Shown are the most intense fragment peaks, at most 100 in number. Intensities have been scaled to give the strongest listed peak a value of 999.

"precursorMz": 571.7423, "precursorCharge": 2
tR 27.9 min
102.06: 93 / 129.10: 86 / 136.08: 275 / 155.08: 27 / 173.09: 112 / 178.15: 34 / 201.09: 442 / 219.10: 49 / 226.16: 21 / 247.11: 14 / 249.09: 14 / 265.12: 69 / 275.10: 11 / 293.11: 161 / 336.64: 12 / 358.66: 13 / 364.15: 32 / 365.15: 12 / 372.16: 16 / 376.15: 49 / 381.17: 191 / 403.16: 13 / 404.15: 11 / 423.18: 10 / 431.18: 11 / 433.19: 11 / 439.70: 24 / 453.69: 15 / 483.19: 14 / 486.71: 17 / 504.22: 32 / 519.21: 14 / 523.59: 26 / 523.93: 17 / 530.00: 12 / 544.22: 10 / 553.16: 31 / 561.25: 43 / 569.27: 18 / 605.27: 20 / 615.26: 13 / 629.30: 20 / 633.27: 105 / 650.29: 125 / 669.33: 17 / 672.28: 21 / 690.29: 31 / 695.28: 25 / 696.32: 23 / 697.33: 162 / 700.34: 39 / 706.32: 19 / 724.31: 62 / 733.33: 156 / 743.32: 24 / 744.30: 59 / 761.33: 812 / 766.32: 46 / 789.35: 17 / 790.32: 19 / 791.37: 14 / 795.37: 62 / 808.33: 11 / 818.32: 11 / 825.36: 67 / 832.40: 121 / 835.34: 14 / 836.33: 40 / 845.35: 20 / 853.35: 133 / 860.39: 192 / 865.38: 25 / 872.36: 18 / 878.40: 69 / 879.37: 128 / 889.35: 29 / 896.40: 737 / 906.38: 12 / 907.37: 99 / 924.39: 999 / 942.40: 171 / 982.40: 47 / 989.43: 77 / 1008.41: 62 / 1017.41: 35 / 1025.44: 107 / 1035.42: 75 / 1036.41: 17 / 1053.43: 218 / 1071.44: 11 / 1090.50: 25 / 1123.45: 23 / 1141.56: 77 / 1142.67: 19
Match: AEM[+15.9949]REQYEA [0.99]
Chemical formula: C46H71N13O19S
Calculated monoisotopic mass: 1141.4710 Da
Backbone bonds with an ion: 8 of 8
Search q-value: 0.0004
Measured neutral mass: 1141.470 Da
Assignments:
immonium E: 102.06
immonium Y: 136.08
a2: 173.09
b2: 201.09
y2: 219.10
int. YE-CO: 265.12
int. YE-H2O: 275.10
int. YE: 293.11
y3-H2O: 364.15
b6-H2O 2+: 372.16
b6 2+: 381.17
int. EM[+15.9949]R: 433.19
b7-H2O 2+: 453.69
b4: 504.22
int. M[+15.9949]REQ: 561.25
b5-CH4SO: 569.27
a5: 605.27
b5-H2O: 615.26
b5: 633.27
b6-CH4SO: 697.33
a6: 733.33
b6-H2O: 743.32
b6-NH3: 744.30
b6: 761.33
y6: 795.37
b7-CH4SO: 860.39
y7-CH4SO: 878.40
a7: 896.40
b7-H2O: 906.38
b7-NH3: 907.37
b7: 924.39
y7: 942.40
b8-CH4SO: 989.43
a8: 1025.44
b8-H2O: 1035.42
b8-NH3: 1036.41
b8: 1053.43
y8: 1071.44

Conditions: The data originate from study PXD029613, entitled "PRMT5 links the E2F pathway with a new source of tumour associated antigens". Species: Homo sapiens. Experimental condition: strain: HCT116; material: colon cancer cells. No protease digestion was performed before the peptides were measured. Spectra from Orbitrap Fusion Lumos.